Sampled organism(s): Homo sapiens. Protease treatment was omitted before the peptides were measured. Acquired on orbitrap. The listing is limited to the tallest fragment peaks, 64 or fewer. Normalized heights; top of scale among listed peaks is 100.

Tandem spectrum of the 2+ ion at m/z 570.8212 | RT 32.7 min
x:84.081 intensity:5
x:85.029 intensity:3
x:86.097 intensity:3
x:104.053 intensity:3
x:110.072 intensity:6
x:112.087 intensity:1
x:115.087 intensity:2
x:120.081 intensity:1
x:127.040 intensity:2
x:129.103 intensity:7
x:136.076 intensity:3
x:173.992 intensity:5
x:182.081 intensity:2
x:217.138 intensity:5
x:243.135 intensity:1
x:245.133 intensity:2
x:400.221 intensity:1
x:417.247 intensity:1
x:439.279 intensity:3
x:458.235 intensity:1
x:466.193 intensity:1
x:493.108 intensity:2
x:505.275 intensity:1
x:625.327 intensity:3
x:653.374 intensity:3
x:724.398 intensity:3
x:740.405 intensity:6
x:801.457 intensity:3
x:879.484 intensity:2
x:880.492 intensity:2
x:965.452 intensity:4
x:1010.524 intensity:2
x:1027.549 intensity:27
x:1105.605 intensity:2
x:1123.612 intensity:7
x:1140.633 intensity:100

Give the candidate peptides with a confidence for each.
* MLRSHVREL (95%)

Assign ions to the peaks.
y3+ = 417.25 | y5+ = 653.37 | y6+ = 740.41 | b2+ = 245.13 | b5+ = 625.33 | b6+ = 724.40 | b7+ = 880.49 | b8++ = 505.28 | y2-H2O+ = 243.14 | y3-NH3+ = 400.22 | y7-NH3+ = 879.48 | a2+ = 217.14 | p+ = 1140.63 | imm L/I = 86.10 | imm M = 104.05 | imm H = 110.07 | imm R-NH3 = 112.09

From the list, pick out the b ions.
b2, b5, b6, b7 and b8.

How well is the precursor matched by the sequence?
From the calculated m/z, 570.8189, an error of +3.9 ppm follows.

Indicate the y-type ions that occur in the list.
y3, y5 and y6.